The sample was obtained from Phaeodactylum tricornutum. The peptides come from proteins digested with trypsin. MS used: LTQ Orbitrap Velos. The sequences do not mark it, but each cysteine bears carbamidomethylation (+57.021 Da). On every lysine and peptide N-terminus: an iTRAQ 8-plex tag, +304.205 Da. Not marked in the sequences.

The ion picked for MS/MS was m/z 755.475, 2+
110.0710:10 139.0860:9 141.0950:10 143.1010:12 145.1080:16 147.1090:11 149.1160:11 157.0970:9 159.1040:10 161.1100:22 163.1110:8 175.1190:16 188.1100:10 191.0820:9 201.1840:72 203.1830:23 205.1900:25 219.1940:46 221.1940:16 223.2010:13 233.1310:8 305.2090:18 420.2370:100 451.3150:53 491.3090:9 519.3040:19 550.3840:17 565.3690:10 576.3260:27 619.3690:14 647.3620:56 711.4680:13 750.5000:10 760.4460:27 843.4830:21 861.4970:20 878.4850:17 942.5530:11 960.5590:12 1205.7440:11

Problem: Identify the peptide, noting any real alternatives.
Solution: DVGAITVVK [99%]

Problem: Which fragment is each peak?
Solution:
  420.2370 b1
  647.3620 b4
  451.3150 y1
  576.3260 b3
  760.4460 b5
  843.4830 b6-18
  861.4970 b6
  519.3040 b2
  305.2090 cleaved tag
  550.3840 y2
  619.3690 a4
  960.5590 b7
  942.5530 b7-18
  750.5000 y4
  157.0970 internal VG
  491.3090 a2

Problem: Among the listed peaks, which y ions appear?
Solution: y1, y2 and y4.

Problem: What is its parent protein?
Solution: C2 domain-containing protein (PTTT1_LOCUS25733, A0A8J9SN20), residues 198 to 206.